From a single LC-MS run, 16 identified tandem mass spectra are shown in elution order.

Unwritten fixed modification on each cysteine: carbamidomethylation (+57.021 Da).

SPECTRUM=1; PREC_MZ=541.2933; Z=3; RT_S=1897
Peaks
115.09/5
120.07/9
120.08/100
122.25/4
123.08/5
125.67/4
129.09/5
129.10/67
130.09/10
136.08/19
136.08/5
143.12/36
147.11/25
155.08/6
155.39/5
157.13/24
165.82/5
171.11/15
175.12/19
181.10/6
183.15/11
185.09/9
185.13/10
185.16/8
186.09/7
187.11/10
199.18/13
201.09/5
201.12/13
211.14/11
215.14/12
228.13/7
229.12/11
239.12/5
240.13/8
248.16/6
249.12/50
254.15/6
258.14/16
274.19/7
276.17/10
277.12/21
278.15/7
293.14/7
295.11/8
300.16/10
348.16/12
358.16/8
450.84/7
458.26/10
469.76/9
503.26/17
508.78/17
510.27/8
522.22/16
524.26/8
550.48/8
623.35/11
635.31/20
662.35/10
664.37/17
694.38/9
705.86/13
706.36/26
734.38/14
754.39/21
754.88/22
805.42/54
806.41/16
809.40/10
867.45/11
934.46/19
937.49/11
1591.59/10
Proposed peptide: IPSASVEKDASFLEK with an M+1 precursor
Confidence in the match: firm, 98%
Cleavages seen: 6 of 14 | Protein match: Selenate reductase, YgfK subunit (ANACAC_03781, B0MJG9) | Stretches of unproven order: S3-E7, A10-E14
What each peak is: imm. F = 120.08; y1-H2O = 129.10; y1-NH3 = 130.09; y1 = 147.11; a2 = 183.15; b2 = 211.14; y2-H2O = 258.14; y14+++ = 503.26; y6 = 694.38; y13++ = 705.86; y13++ M+1 = 706.36; y14++ = 754.39; y14++ M+1 = 754.88; y7 = 809.40; y8 = 937.49

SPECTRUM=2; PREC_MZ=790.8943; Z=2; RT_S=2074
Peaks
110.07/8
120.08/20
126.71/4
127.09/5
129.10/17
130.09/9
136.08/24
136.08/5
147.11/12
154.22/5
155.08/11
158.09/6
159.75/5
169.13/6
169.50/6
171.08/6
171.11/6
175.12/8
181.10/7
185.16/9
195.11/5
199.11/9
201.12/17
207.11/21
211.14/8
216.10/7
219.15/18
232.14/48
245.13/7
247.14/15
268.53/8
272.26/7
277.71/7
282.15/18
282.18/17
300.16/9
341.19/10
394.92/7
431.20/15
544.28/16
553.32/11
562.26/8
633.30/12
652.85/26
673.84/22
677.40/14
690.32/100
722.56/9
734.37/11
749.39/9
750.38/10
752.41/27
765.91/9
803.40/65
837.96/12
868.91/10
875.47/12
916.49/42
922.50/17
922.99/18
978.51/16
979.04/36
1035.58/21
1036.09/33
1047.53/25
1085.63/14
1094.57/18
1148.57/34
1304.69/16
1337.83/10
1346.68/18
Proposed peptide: YAPTTMLIGATNN[+0.9840]GR
Confidence in the match: firm, 98%
Precursor error: +4.8 ppm | Cleavages seen: 10 of 14 | Protein match: Electron transfer flavoprotein FAD-binding domain protein (etfA, E6MI07) | Stretches of unproven order: Y1-A2, P3-T4, T11-N13
What each peak is: imm. Y = 136.08; y1-NH3 = 158.09; y1 = 175.12; a2 = 207.11; y2 = 232.14; internal PTT-H2O = 282.15; internal PTT = 300.16; internal PTTM = 431.20; internal PTTML = 544.28; y5 = 562.26; y6 = 633.30; y13++ = 673.84; y7 = 690.32; y8 = 803.40; y9 = 916.49; y10 = 1047.53; y11 = 1148.57; y13 = 1346.68

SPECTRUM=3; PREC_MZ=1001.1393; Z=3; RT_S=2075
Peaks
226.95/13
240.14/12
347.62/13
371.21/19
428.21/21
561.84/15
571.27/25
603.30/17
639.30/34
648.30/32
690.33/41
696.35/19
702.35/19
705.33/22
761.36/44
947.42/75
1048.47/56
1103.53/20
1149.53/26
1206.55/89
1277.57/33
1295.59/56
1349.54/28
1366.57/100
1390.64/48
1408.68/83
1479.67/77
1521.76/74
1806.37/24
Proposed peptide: VIDDQINHGTDSIIICGTTGEASTMSHK with an M+1 precursor
Confidence in the match: good, 90%
Cleavages seen: 13 of 27 | Protein match: 4-hydroxy-tetrahydrodipicolinate synthase (dapA, B0M935) | Stretches of unproven order: V1-Q5, I6-S12, G20-E21, T24-M25, S26-K28
What each peak is: y3 = 371.21; b5 = 571.27; y5 = 603.30; b12-H2O++ = 639.30; b12++ = 648.30; y6 = 690.33; y7 = 761.36; y9 = 947.42; y10 = 1048.47; y11 = 1149.53; y12 = 1206.55; b12-H2O = 1277.57; b12 = 1295.59; y13-NH3 = 1349.54; y13 = 1366.57; b13-H2O = 1390.64; b13 = 1408.68; y14 = 1479.67; b14 = 1521.76

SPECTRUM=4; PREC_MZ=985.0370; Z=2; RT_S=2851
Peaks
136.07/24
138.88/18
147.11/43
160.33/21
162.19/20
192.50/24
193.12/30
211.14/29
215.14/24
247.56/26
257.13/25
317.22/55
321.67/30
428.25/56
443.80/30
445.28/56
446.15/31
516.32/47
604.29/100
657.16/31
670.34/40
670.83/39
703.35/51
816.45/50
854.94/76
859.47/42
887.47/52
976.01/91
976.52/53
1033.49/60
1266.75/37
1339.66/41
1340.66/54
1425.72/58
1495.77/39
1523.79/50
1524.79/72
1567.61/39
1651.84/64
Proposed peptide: RFGGADVLATSYTLAQGIK with an M+1 precursor
Confidence in the match: firm, 99%
Cleavages seen: 10 of 18 | Protein match: Electron transfer flavoprotein small subunit (ANACAC_01351, B0MCQ9) | Stretches of unproven order: R1-D6, T10-T13
What each peak is: imm. Y = 136.07; y1 = 147.11; internal TL = 215.14; internal AQG = 257.13; y3 = 317.22; y4-NH3 = 428.25; y4 = 445.28; y5 = 516.32; b6 = 604.29; b13++ = 670.34; b7 = 703.35; b8 = 816.45; b17++ = 854.94; b9 = 887.47; prec-NH3++ = 976.01; b13 = 1339.66; b13 M+1 = 1340.66; b15 = 1523.79; b15 M+1 = 1524.79; b16 = 1651.84

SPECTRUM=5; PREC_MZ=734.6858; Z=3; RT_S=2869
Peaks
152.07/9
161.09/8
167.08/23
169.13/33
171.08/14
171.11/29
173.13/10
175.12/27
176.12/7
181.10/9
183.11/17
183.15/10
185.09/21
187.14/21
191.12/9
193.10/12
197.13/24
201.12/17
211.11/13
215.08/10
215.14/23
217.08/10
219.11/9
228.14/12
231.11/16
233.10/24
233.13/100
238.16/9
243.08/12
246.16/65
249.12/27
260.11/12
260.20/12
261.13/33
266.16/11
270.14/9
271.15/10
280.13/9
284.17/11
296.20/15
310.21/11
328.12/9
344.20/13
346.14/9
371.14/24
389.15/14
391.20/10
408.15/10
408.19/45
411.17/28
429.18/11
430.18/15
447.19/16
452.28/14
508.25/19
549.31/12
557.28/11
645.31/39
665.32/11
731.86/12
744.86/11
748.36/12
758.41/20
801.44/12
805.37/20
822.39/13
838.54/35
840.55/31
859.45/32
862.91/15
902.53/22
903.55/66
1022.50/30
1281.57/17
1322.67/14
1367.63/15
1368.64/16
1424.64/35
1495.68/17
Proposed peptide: M[+15.9949]IFALNAGSEEYTLHFDAR with an M+1 precursor
Confidence in the match: firm, 99%
Cleavages seen: 14 of 18 | Protein match: Alpha amylase, catalytic domain protein (ANACAC_00945, B0MC02) | Stretches of unproven order: M1-I2, A4-L5, S9-E11
What each peak is: y1 = 175.12; y3++ = 181.10; b2-CH4SO = 197.13; a2 = 233.13; y2 = 246.16; b2 = 261.13; b3-CH4SO = 344.20; b3 = 408.19; y4 = 508.25; y5 = 645.31; y13++ = 748.36; y6 = 758.41; y14++ = 805.37; y7 = 859.45; y8 = 1022.50; y11 = 1367.63; y11 M+1 = 1368.64; y12 = 1424.64; y13 = 1495.68

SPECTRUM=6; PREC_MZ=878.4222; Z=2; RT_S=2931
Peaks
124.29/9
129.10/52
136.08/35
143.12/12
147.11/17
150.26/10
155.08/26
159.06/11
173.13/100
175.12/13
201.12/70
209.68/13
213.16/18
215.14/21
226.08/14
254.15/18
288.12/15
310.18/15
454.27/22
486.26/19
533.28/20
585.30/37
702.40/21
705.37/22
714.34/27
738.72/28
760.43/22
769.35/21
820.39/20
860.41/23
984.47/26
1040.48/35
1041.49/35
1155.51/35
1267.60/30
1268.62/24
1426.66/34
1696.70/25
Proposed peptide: SLESALNYYEFQYK with an M+1 precursor
Confidence in the match: good, 85%
Lower-ranked matches: SLESALN[+0.9840]YYEFQYK (speculative, 10%)
Cleavages seen: 7 of 13 | Protein match: Peptidase M16 inactive domain protein (ANACAC_02690, B0MGH7) | Stretches of unproven order: S1-L2, E3-A5, L6-N7, F11-Q12
What each peak is under the best match: y1-H2O = 129.10; imm. Y = 136.08; y1 = 147.11; a2 = 173.13; b2 = 201.12; internal ESA = 288.12; y2 = 310.18; y4 = 585.30; y5 = 714.34; y12-NH3++ = 769.35; b8-H2O = 860.41; y7 = 1040.48; b9 = 1041.49; y9 = 1267.60

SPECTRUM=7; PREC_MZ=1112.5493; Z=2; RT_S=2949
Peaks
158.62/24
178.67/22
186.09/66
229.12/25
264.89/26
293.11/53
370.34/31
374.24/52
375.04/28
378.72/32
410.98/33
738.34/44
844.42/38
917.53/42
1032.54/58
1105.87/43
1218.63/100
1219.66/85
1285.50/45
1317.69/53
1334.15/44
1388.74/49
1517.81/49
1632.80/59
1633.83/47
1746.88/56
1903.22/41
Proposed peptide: GQYELDEAVWDKVCGVNLK with an M+1 precursor
Confidence in the match: good, 90%
Cleavages seen: 8 of 18 | Protein match: Oxidoreductase, short chain dehydrogenase/reductase family protein (ANACAC_00272, B0M9Q0) | Stretches of unproven order: G1-Q2, Y3-L5, D6-E7, K12-V16, N17-K19
What each peak is: b2 = 186.09; y3 = 374.24; y8 = 917.53; y9 = 1032.54; y10 = 1218.63; y11 = 1317.69; y12 = 1388.74; y14 = 1632.80

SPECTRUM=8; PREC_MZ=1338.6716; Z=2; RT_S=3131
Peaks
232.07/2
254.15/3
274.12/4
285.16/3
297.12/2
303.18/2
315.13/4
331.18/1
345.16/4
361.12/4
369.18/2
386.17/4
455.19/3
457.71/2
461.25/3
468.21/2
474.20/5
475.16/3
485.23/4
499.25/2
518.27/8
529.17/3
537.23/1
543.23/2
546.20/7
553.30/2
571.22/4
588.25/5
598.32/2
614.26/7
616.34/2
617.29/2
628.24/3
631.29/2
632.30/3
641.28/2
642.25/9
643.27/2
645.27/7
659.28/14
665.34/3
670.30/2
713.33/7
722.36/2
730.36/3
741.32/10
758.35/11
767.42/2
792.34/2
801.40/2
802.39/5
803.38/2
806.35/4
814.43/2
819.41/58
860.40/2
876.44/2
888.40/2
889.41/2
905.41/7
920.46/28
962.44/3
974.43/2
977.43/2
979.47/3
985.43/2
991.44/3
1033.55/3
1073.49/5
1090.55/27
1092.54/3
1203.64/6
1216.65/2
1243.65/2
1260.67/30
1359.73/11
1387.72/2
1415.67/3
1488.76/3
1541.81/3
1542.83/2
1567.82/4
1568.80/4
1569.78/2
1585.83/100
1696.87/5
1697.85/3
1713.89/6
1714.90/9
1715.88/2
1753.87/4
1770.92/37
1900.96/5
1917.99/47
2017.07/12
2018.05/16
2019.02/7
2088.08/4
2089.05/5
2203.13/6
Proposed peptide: LCAENAVFGQPEVGLGITPGFGGTQR with an M+1 precursor
Confidence in the match: firm, 99%
Cleavages seen: 22 of 25 | Protein match: short-chain-enoyl-CoA hydratase (crt, B0M9N3) | Stretches of unproven order: L1-C2, G23-T24, Q25-R26
What each peak is: internal CA = 232.07; b2 = 274.12; internal NAV = 285.16; internal AEN-H2O = 297.12; y2 = 303.18; internal AEN = 315.13; b3 = 345.16; internal CAE = 361.12; internal AENA = 386.17; y4 = 461.25; b4 = 474.20; internal CAEN = 475.16; y5 = 518.27; internal PEVGLG = 553.30; b5-NH3 = 571.22; b5 = 588.25; a6 = 631.29; a6 M+1 = 632.30; b6-H2O = 641.28; b6-NH3 = 642.25; b6 = 659.28; y6 = 665.34; y7 = 722.36; a7 = 730.36; b7-NH3 = 741.32; b7 = 758.35; y8-H2O = 801.40; y8-NH3 = 802.39; y8 = 819.41; b8-NH3 = 888.40; b8-NH3 M+1 = 889.41; b8 = 905.41; y9 = 920.46; b9 = 962.44; y10 = 1033.55; b10-NH3 = 1073.49; y11 = 1090.55; y12 = 1203.64; y13-NH3 = 1243.65; y13 = 1260.67; y14 = 1359.73; b13 = 1415.67; y15 = 1488.76; y16-H2O = 1567.82; y16-NH3 = 1568.80; y16 = 1585.83; y17-NH3 = 1696.87; y17 = 1713.89; y17 M+1 = 1714.90; y18-NH3 = 1753.87; y18 = 1770.92; y19-NH3 = 1900.96; y19 = 1917.99; y20 = 2017.07; y21 = 2088.08

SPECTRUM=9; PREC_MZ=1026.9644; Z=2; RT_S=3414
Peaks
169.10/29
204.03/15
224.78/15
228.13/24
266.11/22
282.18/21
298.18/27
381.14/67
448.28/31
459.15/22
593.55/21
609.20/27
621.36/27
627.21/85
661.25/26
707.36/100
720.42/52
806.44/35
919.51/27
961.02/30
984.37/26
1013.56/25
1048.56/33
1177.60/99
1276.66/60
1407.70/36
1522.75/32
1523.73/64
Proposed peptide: EGPDMDMVEELVGSDTSIK with an M+1 precursor
Confidence in the match: firm, 99%
Cleavages seen: 9 of 18 | Protein match: Aminotransferase (ANACAC_01902, B0MEA7) | Stretches of unproven order: E1-M5, G13-D15, T16-K19
What each peak is: b3-H2O = 266.11; b4-H2O = 381.14; y4 = 448.28; internal PDMD = 459.15; b6-H2O = 627.21; y7 = 707.36; y8 = 806.44; y9 = 919.51; y10 = 1048.56; y11 = 1177.60; y12 = 1276.66; y13 = 1407.70; y14 = 1522.75

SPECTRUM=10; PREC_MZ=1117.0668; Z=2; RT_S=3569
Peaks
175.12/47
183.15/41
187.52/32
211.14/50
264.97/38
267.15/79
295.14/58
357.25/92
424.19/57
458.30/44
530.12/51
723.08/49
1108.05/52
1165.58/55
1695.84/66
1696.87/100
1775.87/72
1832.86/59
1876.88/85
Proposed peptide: FFEIYEEVVREEGFTPIK with an M+1 precursor
Confidence in the match: good, 90%
Cleavages seen: 4 of 17 | Protein match: HAD hydrolase, family IA, variant 3 (ANACAC_00560, B0MAI5) | Stretches of unproven order: I4-F14, P16-K18
What each peak is: a2 = 267.15; b2 = 295.14; y3 = 357.25; b3 = 424.19; y4 = 458.30; prec-NH3++ = 1108.05

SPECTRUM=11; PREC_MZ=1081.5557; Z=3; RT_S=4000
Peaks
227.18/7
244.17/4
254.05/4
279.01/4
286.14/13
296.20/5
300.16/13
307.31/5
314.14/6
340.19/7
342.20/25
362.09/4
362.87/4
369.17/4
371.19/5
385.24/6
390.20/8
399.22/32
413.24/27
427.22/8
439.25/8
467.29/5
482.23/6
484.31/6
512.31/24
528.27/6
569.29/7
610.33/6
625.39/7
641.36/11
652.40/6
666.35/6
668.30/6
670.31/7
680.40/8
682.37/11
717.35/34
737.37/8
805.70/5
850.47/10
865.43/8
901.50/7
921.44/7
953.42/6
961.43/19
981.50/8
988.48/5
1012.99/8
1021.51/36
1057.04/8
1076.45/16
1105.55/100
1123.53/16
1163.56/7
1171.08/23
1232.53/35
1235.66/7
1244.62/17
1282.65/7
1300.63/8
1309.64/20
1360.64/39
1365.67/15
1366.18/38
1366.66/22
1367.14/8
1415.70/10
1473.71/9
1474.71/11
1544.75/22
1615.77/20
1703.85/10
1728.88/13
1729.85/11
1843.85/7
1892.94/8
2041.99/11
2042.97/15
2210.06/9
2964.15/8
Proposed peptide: LLDAVLEFMPAPTDIAAIKGVDEDGNEIER with an M+1 precursor
Confidence in the match: firm, 99%
Cleavages seen: 19 of 29 | Protein match: Elongation factor G (fusA, B0MHE9) | Stretches of unproven order: P12-D14, G20-V21, E23-D24, G25-R30
What each peak is: b2 = 227.18; internal DAV = 286.14; internal LDA = 300.16; internal PTD = 314.14; b3 = 342.20; internal DIAA = 371.19; a4 = 385.24; internal LEF = 390.20; internal LDAV = 399.22; b4 = 413.24; internal PTDI = 427.22; internal PAPTD = 482.23; a5 = 484.31; b5 = 512.31; y4-H2O = 528.27; internal PTDIAA = 569.29; b6 = 625.39; y6 = 717.35; y13++ = 737.37; b8 = 901.50; y8 = 961.43; y19-NH3++ = 1012.99; y19++ = 1021.51; y20++ = 1057.04; y9 = 1076.45; y21++ = 1105.55; y22++ = 1171.08; y11 = 1232.53; y23++ = 1244.62; b25-H2O++ = 1282.65; y24-NH3++ = 1300.63; y12 = 1360.64; y25++ = 1365.67; y25++ M+1 = 1366.18; y13 = 1473.71; y13 M+1 = 1474.71; y14 = 1544.75; y15 = 1615.77; y16 = 1728.88; y19 = 2041.99; y21 = 2210.06

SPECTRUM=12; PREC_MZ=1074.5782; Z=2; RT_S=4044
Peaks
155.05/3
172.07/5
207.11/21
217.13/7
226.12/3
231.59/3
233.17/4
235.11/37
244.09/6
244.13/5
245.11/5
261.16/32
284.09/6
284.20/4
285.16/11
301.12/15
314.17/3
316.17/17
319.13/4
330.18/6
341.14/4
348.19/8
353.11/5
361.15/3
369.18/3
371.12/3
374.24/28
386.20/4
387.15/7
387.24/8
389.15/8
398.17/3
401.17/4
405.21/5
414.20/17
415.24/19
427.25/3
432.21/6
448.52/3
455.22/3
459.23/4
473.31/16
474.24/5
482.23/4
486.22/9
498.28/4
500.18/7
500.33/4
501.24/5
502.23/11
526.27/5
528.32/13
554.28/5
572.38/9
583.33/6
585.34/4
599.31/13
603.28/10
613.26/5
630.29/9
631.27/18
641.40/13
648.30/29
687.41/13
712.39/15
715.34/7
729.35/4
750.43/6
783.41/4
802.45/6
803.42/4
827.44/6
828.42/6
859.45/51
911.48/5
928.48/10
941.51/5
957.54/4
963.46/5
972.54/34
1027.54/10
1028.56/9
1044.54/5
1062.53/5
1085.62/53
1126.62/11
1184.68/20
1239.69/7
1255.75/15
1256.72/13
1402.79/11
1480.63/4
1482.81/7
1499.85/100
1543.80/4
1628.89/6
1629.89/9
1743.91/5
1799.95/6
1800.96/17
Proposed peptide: SFIGNEPFAVLLGDDVVINK with an M+1 precursor
Confidence in the match: firm, 99%
Cleavages seen: 15 of 19 | Protein match: UTP--glucose-1-phosphate uridylyltransferase (galU, B0M983) | Stretches of unproven order: S1-F2, F8-A9, G13-D14, N19-K20
What each peak is: internal GN = 172.07; a2 = 207.11; b2 = 235.11; internal NE = 244.09; y2-NH3 = 244.13; y2 = 261.16; internal AVL = 284.20; internal IGN = 285.16; internal GNE = 301.12; internal DVV = 314.17; internal PFA = 316.17; b3-H2O = 330.18; internal NEP = 341.14; b3 = 348.19; y3 = 374.24; internal GDDV = 387.15; b4 = 405.21; internal IGNE = 414.20; internal PFAV = 415.24; internal DVVI = 427.25; y4 = 473.31; b5-H2O = 501.24; b5-NH3 = 502.23; internal PFAVL = 528.32; y5 = 572.38; b6-H2O = 630.29; b6-NH3 = 631.27; internal PFAVLL = 641.40; b6 = 648.30; y6 = 687.41; y14++ = 750.43; y8 = 859.45; b9 = 963.46; y9 = 972.54; b10 = 1062.53; y10 = 1085.62; y11 = 1184.68; y13 = 1402.79; y14-NH3 = 1482.81; y14 = 1499.85; y15 = 1628.89; y15 M+1 = 1629.89; y17 = 1799.95; y17 M+1 = 1800.96

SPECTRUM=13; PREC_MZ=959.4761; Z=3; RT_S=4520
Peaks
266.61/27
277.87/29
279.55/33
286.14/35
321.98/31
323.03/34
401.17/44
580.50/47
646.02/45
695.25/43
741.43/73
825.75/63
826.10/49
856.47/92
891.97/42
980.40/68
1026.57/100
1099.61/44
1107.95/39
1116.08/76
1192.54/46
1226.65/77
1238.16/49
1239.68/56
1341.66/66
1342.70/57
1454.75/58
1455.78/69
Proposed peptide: LGDDPFGDYIVEVLDEAGIDTSHIKR with an M+2 precursor
Confidence in the match: good, 90%
Cleavages seen: 10 of 25 | Protein match: Kinase, PfkB family (ANACAC_00494, B0MAB9) | Stretches of unproven order: L1-D3, P5-Y9, I10-V11, E12-V13, E16-A17, G18-I19, T21-R26
What each peak is: b3 = 286.14; b4 = 401.17; y6 = 741.43; y7 = 856.47; b9 = 980.40; y9 = 1026.57; b11 = 1192.54; y11 = 1226.65; y12 = 1341.66; y13 = 1454.75

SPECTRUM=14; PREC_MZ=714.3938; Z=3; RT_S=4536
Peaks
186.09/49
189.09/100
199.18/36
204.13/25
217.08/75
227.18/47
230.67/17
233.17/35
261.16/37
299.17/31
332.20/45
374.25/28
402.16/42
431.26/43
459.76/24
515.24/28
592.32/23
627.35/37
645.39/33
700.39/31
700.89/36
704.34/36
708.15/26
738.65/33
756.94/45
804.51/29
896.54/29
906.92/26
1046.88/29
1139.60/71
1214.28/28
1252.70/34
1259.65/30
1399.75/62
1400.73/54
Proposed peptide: SEGQIILFIDELHTIVGAGK with an M+1 precursor
Confidence in the match: firm, 99%
Cleavages seen: 11 of 19 | Protein match: Chaperone protein ClpB (clpB, B0MBB1) | Stretches of unproven order: S1-E2, G3-Q4, D10-H13, T14-I15, G17-A18, G19-K20
What each peak is: internal GQ = 186.09; a2 = 189.09; internal II-CO = 199.18; y2 = 204.13; b2 = 217.08; internal II = 227.18; internal LF-CO = 233.17; internal LF = 261.16; internal GQI = 299.17; y4 = 332.20; internal ILF = 374.25; b4 = 402.16; y5 = 431.26; b5 = 515.24; y7 = 645.39; y13++ = 700.39; y13++ M+1 = 700.89; y14++ = 756.94; y11 = 1139.60; y12 = 1252.70; y13 = 1399.75

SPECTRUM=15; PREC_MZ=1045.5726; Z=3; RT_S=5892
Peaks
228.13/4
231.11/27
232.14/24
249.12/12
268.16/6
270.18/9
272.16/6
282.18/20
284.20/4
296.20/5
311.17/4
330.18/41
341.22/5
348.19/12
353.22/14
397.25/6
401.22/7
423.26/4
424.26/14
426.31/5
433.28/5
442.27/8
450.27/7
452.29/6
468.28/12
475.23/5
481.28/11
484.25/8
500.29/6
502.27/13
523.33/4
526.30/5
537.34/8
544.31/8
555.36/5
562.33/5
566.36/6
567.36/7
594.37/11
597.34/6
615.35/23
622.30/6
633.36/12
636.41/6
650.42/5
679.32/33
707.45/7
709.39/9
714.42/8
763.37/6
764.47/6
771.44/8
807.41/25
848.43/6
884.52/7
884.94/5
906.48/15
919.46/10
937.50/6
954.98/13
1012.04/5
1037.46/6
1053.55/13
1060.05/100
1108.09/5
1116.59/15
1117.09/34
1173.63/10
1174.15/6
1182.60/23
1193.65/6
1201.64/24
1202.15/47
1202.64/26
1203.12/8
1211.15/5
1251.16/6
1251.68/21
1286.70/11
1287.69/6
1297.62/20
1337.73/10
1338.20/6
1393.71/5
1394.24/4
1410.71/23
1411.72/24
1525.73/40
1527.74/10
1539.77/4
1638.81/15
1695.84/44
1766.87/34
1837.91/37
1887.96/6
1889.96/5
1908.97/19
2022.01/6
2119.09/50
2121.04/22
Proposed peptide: FTVLTAVGLLPIAAAGIDIDEFVKGFQDGR with an M+1 precursor
Confidence in the match: firm, 99%
Cleavages seen: 24 of 29 | Protein match: Glucose-6-phosphate isomerase (pgi, B0MH85) | Stretches of unproven order: F1-T2, L4-T5, G8-L9, Q27-D28, G29-R30
What each peak is: internal AVG = 228.13; b2-H2O = 231.11; y2 = 232.14; b2 = 249.12; internal VGL = 270.18; internal TAV = 272.16; internal PIA = 282.18; internal GLL = 284.20; b3-H2O = 330.18; internal AVGL = 341.22; b3 = 348.19; internal PIAA = 353.22; internal PIAAA = 424.26; y4 = 475.23; internal PIAAAG = 481.28; b5-H2O = 544.31; b5 = 562.33; b6-H2O = 615.35; y5 = 622.30; b6 = 633.36; y6 = 679.32; b7-H2O = 714.42; y13++ = 763.37; b8-H2O = 771.44; y7 = 807.41; y15++ = 848.43; b9-H2O = 884.52; y8 = 906.48; y17++ = 919.46; y18++ = 954.98; y9 = 1053.55; y20++ = 1060.05; y21-NH3++ = 1108.09; y21++ = 1116.59; y21++ M+1 = 1117.09; y10 = 1182.60; y23++ = 1201.64; y23++ M+1 = 1202.15; y24++ = 1251.16; y25++ = 1286.70; y11 = 1297.62; y12 = 1410.71; y12 M+1 = 1411.72; y13 = 1525.73; y14 = 1638.81; y15 = 1695.84; y16 = 1766.87; y17 = 1837.91; y18 = 1908.97; y19 = 2022.01; y20 = 2119.09

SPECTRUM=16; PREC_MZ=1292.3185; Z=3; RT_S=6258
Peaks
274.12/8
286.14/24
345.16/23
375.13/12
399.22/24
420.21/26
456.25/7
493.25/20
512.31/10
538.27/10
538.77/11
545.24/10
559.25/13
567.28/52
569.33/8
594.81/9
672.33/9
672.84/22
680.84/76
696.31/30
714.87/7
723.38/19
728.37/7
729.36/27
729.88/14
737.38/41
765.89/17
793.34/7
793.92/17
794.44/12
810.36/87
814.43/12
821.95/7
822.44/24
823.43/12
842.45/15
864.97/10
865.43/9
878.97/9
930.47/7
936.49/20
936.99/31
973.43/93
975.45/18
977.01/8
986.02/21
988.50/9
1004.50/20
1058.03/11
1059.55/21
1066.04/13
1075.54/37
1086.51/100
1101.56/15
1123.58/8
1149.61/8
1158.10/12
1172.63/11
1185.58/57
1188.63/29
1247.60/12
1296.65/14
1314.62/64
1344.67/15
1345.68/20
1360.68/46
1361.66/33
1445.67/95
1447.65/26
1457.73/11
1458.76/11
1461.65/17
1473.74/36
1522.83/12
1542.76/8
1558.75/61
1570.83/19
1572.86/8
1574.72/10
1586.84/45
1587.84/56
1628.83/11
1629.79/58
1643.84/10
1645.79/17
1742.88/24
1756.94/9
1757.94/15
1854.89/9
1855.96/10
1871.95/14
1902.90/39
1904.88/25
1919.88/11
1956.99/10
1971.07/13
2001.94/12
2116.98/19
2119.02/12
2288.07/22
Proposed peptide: LGANHPM[+15.9949]GPLALGDLIGLDVCLAIMEVLYNEFGDTK with an M+2 precursor
Confidence in the match: good, 90%
Lower-ranked matches: LGANHPMGP[+15.9949]LALGDLIGLDVCLAIMEVLYNEFGDTK with an M+2 precursor (speculative, 5%); LGANHP[+15.9949]MGPLALGDLIGLDVCLAIMEVLYNEFGDTK with an M+2 precursor (speculative, 5%)
Cleavages seen: 23 of 35 | Protein match: 3-hydroxybutyryl-CoA dehydrogenase (ANACAC_00254, B0M9N2) | Stretches of unproven order: L1-H5, P6-L10, G13-D14, G33-K36
What each peak is under the best match: internal CL = 274.12; internal LGD = 286.14; internal CLA = 345.16; internal DVC = 375.13; internal LGDL = 399.22; y4 = 420.21; b5 = 493.25; b11++ = 538.27; y5 = 567.28; b12++ = 594.81; b14-NH3++ = 672.33; b14-NH3++ M+1 = 672.84; b14++ = 680.84; y6 = 696.31; b15-H2O++ = 728.37; b15++ = 737.38; y7-NH3 = 793.34; b16++ = 793.92; y7 = 810.36; b17++ = 822.44; b18++ = 878.97; b19++ = 936.49; b19++ M+1 = 936.99; y8 = 973.43; b20-H2O++ = 977.01; b20++ = 986.02; b10 = 1004.50; b21++ = 1066.04; b11 = 1075.54; y9 = 1086.51; b23-NH3++ = 1149.61; b23++ = 1158.10; y10 = 1185.58; b12 = 1188.63; y11 = 1314.62; b26++ = 1344.67; b14 = 1360.68; y12 = 1445.67; b15 = 1473.74; b16-CH4SO = 1522.83; y13 = 1558.75; b16 = 1586.84; b16 M+1 = 1587.84; y14 = 1629.79; b17 = 1643.84; y15 = 1742.88; b18 = 1756.94; b18 M+1 = 1757.94; b35-H2O++ = 1854.89; b19 = 1871.95; y16 = 1902.90; b20 = 1971.07; y17 = 2001.94; y18 = 2116.98

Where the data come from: Species in the dataset: Anaerostipes caccae and Pseudoramibacter alactolyticus. Conditions of this sample: material: cells; time: mid-exponential phase. Proteolysis: trypsin. Acquisition details: instrument Q Exactive, fragmentation HCD.